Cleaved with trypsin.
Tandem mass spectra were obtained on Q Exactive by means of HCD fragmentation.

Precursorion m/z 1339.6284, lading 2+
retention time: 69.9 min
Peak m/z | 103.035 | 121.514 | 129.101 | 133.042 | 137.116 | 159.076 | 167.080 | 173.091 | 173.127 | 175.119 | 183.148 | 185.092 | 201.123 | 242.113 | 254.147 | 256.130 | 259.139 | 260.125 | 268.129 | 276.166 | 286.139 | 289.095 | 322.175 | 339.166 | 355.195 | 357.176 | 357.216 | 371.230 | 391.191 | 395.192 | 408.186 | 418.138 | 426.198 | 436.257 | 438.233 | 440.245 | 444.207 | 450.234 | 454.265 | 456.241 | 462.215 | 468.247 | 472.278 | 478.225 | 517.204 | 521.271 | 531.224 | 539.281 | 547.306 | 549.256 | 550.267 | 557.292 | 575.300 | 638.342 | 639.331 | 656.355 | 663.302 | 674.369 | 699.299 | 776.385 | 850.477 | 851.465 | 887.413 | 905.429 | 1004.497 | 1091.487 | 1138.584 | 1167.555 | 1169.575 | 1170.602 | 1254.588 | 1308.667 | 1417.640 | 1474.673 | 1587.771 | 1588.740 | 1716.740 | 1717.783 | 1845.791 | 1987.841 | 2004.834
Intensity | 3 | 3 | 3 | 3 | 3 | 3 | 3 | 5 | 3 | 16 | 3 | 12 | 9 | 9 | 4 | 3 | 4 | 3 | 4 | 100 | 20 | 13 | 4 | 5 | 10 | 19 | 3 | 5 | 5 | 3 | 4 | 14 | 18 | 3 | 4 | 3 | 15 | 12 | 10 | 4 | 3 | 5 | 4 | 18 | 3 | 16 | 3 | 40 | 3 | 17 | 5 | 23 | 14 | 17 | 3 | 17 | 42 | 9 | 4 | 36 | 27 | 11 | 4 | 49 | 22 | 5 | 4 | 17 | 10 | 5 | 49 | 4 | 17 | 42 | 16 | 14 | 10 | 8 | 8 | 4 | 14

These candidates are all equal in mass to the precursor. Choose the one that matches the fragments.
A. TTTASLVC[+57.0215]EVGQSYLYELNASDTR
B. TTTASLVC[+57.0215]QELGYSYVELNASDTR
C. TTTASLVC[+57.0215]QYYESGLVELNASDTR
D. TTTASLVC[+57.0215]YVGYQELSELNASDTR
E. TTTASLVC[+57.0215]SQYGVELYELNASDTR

B
Series b and y, matched ions: 11 for A, 18 for B, 13 for C, 11 for D and 11 for E.

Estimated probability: 0.99
Fragment assignments:
m/z 133.042: imm C(cam)
m/z 159.076: int(AS)
m/z 173.091: int(TA)
m/z 173.127: int(SL-CO)
m/z 175.119: y1
m/z 185.092: b2-H2O
m/z 201.123: int(SL)
m/z 242.113: int(TAS-H2O)
m/z 259.139: y2-NH3
m/z 260.125: int(TAS)
m/z 276.166: y2
m/z 286.139: b3-H2O
m/z 289.095: int(C[+57.0215]Q)
m/z 357.176: b4-H2O
m/z 391.191: y3
m/z 418.138: int(C[+57.0215]QE)
m/z 444.207: b5-H2O
m/z 456.241: int(VELN)
m/z 462.215: b5
m/z 478.225: y4
m/z 517.204: int(VC[+57.0215]QE)
m/z 531.224: int(C[+57.0215]QEL)
m/z 547.306: a6
m/z 549.256: y5
m/z 557.292: b6-H2O
m/z 575.300: b6
m/z 656.355: b7-H2O
m/z 663.302: y6
m/z 674.369: b7
m/z 776.385: y7
m/z 887.413: y8-H2O
m/z 905.429: y8
m/z 1004.497: y9
m/z 1091.487: b10
m/z 1167.555: y10
m/z 1254.588: y11
m/z 1417.640: y12
m/z 1474.673: y13
m/z 1587.771: y14
m/z 1987.841: y17-NH3